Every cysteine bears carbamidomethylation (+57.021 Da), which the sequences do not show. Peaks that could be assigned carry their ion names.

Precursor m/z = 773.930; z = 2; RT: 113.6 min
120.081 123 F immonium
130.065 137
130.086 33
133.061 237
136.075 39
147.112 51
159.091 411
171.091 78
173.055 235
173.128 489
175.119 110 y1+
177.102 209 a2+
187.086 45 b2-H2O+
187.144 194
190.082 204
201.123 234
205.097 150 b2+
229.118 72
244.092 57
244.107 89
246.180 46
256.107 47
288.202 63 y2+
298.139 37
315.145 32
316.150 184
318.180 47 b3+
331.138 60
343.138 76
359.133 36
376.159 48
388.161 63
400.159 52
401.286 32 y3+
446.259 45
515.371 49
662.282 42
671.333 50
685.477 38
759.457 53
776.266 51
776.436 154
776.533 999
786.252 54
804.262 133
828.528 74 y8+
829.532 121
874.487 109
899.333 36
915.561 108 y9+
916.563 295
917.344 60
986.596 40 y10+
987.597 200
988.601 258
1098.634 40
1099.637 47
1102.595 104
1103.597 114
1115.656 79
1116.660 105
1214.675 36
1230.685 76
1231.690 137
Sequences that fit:
* GFLDQASGSAVLLLR (strong)
Formula: C69H115N19O21; Protein match: Collagen alpha-1(VIII) chain (COL8A1, P27658); Taxon: Homo sapiens; Observed mass: 1545.845 Da; Order not fixed by the main ion series: G1-F2, D4-Q5, G8-L12

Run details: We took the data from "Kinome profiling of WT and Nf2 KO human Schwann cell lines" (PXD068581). Organism(s): Homo sapiens. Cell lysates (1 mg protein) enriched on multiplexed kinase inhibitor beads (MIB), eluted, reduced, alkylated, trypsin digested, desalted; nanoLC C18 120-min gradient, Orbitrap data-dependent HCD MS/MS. Sample conditions: strain: hTERT ipn02.3 2lambda Schwann cell line; material: cultured Schwann cells; genotype: NF2 knockout; clone: NF2 knockout clone 3; medium: DMEM with 10% fetal bovine serum; extract: multiplexed kinase inhibitor bead (MIB) enrichment. Enzyme: trypsin. Setup: Q Exactive HF, HCD.